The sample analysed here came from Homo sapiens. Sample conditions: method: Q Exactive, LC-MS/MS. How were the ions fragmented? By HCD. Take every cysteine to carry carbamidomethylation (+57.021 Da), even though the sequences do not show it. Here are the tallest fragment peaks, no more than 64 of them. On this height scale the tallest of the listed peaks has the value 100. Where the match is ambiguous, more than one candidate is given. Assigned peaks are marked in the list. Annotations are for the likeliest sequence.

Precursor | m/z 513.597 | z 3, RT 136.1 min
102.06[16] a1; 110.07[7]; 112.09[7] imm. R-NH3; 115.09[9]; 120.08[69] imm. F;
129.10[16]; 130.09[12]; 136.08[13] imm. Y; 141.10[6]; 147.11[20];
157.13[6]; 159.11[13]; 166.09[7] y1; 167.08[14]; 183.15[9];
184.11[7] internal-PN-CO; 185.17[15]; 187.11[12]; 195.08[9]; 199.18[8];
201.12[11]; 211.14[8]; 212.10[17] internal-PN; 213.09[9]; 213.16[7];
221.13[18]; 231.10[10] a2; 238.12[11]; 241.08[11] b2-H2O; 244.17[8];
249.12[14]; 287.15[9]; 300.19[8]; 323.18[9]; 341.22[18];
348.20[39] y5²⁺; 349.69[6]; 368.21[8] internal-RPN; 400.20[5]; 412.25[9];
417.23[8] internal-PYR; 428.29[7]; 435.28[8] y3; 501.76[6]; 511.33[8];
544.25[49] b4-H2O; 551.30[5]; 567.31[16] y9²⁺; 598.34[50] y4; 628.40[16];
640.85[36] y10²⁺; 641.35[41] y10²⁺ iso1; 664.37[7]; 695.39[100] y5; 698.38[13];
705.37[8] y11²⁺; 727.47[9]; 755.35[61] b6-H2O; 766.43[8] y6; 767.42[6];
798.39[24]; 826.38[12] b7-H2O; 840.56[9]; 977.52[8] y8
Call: EEFRPNAPYRIF, 99%
Modifications: none
Formula: C72H103N19O19
Protein: 4-aminobutyrate aminotransferase, mitochondrial (ABAT, P80404)
Location: 368-379
Measured neutral mass: 1537.769 Da
Residues whose order the peaks leave open: P5-N6, R10-I11